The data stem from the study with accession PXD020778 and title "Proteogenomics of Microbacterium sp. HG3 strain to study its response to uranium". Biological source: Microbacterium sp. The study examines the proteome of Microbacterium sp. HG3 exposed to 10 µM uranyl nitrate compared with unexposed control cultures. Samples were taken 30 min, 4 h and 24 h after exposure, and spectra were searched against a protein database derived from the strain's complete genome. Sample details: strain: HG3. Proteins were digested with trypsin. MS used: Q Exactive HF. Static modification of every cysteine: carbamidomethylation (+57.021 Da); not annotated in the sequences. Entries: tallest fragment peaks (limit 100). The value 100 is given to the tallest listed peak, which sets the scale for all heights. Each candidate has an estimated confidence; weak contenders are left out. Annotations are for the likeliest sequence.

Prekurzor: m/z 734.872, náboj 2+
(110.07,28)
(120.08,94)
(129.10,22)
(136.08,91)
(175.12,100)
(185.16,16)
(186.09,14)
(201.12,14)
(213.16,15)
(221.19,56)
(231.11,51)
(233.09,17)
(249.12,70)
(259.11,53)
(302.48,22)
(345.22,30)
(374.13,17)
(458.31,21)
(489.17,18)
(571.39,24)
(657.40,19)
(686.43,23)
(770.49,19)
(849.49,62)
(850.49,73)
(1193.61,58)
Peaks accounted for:
* 175.12 = y1 +R
* 345.22 = y3 +GI
* 458.31 = y4 +I
* 571.39 = y5 +L
* 686.43 = y6 +D
* 849.49 = y7 +Y
* 259.11 = b2-H2O
* 374.13 = b3-H2O
* 489.17 = b4-H2O
* 249.12 = a2
* 120.08 = imm. F
* 136.08 = imm. Y
Peptide call: EFDDIYDLIGIR
Confidence: 99%
Monoisotopic mass: 1467.7246 Da | Intensity explained: 59% | Bonds covered: 6 of 11 | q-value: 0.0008 | Precursor neutral mass: 1467.729 Da